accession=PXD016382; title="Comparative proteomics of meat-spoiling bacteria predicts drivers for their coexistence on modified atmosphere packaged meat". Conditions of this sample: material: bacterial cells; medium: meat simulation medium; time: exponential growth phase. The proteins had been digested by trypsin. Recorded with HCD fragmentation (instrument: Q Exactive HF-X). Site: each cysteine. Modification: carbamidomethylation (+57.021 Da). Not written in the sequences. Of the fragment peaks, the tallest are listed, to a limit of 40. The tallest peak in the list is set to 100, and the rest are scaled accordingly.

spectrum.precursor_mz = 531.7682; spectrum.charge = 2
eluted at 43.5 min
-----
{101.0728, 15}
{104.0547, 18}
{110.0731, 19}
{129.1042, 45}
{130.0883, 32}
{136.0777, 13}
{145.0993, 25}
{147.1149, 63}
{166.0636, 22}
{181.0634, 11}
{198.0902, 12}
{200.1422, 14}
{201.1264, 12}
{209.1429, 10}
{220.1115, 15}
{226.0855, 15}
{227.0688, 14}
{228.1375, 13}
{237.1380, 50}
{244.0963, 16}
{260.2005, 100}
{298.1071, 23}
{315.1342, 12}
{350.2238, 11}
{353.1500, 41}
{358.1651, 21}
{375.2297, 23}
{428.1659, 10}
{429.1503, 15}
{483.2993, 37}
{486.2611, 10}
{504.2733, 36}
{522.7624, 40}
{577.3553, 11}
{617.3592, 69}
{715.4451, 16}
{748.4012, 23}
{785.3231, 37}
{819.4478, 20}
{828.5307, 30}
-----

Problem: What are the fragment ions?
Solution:
147.1149: y1
260.2005: y2
375.2297: y3
504.2733: y4
617.3592: y5
748.4012: y6
244.0963: b2
315.1342: b3
129.1042: y1-H2O
130.0883: y1-NH3
486.2611: y4-H2O
226.0855: b2-H2O
227.0688: b2-NH3
298.1071: b3-NH3
428.1659: b4-H2O
429.1503: b4-NH3
785.3231: b7-H2O
101.0728: a1
522.7624: precursor-H2O^2+
358.1651: int(LED)
104.0547: immonium M

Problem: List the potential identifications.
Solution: QDAMLEDLK, high, 99%

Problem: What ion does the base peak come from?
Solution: m/z 260.2005 corresponds to y2, i.e. the last 2 residues (LK), charge 1+.